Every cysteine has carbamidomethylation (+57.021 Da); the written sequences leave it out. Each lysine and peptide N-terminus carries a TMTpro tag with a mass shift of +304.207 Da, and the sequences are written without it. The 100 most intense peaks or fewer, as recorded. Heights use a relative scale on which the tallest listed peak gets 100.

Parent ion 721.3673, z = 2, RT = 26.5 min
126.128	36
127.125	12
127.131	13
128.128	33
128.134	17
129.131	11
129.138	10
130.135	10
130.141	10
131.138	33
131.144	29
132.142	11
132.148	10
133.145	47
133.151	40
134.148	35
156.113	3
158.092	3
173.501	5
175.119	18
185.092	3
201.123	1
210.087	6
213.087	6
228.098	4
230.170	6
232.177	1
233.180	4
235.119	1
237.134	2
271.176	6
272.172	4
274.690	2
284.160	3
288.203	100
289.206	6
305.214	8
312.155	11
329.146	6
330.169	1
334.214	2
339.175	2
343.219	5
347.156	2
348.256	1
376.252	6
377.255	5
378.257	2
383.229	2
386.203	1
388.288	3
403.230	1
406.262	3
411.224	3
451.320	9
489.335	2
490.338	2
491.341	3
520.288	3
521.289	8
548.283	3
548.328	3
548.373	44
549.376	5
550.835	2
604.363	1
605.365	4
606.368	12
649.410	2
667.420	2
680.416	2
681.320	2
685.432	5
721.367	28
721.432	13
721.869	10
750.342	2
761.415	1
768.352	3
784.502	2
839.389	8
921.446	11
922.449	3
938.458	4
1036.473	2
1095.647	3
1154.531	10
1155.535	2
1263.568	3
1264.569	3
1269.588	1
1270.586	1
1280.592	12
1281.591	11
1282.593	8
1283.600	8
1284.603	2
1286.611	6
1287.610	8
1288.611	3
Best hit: TDCSAVTDIR
Confidence in the match: near certain
Other candidates: none in contention
Modifications: only the fixed ones; Mass error: -0.2 ppm; Share of listed intensity explained: 69%; Backbone bonds with an ion: 9 of 9; Measured neutral mass: 1440.720 Da
Annotation:
m/z 126.128: reporter ion
m/z 127.125: reporter ion
m/z 127.131: reporter ion
m/z 128.128: reporter ion
m/z 128.134: reporter ion
m/z 129.131: reporter ion
m/z 129.138: reporter ion
m/z 130.135: reporter ion
m/z 130.141: reporter ion
m/z 131.138: reporter ion
m/z 131.144: reporter ion
m/z 132.142: reporter ion
m/z 132.148: reporter ion
m/z 133.145: reporter ion
m/z 133.151: reporter ion
m/z 134.148: reporter ion
m/z 158.092: y1-NH3
m/z 175.119: y1
m/z 201.123: int. VT
m/z 271.176: y2-NH3
m/z 288.203: y2
m/z 289.206: y2 isotope
m/z 305.214: cleaved tag
m/z 312.155: int. TDI-H2O
m/z 330.169: int. TDI
m/z 386.203: y3-NH3
m/z 403.230: y3
m/z 406.262: b1
m/z 521.289: b2
m/z 681.320: b3
m/z 721.367: parent^2
m/z 721.869: parent^2 isotope
m/z 750.342: b4-H2O
m/z 761.415: y7
m/z 768.352: b4
m/z 839.389: b5
m/z 921.446: y8
m/z 922.449: y8 isotope
m/z 938.458: b6
m/z 1036.473: y9
m/z 1154.531: b8
m/z 1155.535: b8 isotope

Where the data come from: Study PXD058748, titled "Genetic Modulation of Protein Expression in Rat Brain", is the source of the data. Sample origin: Rattus norvegicus. Enzymatic digestion was performed using trypsin. The spectra come from Orbitrap Fusion, and fragmentation was by HCD.